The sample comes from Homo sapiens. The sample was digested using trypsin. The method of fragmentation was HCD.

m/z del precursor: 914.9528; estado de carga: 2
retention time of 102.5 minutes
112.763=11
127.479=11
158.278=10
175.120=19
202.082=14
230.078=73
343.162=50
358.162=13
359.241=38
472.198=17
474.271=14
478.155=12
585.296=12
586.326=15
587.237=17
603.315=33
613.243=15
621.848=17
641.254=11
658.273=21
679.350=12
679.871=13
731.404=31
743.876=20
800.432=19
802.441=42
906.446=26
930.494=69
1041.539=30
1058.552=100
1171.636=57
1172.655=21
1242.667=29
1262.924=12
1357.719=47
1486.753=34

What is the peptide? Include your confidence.
NDLEDALQQAKEDLAR
Assignment confidence: confident, 99%
Other possibilities: none in contention

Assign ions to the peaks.
  175.120 y1
  202.082 a2
  230.078 b2
  343.162 b3
  358.162 int. DLE
  359.241 y3
  472.198 b4
  474.271 y4
  585.296 y5-H2O
  586.326 y10^2
  587.237 b5
  603.315 y5
  621.848 y11^2
  641.254 b6-NH3
  658.273 b6
  679.350 y12^2
  731.404 y6
  743.876 y13^2
  800.432 y14^2
  802.441 y7
  906.446 parent-NH3^2
  930.494 y8
  1041.539 y9-NH3
  1058.552 y9
  1171.636 y10
  1242.667 y11
  1357.719 y12
  1486.753 y13

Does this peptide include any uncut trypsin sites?
Yes, 1: after K11.

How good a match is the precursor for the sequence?
m/z calculated: 914.9554. Resulting error: -2.9 ppm.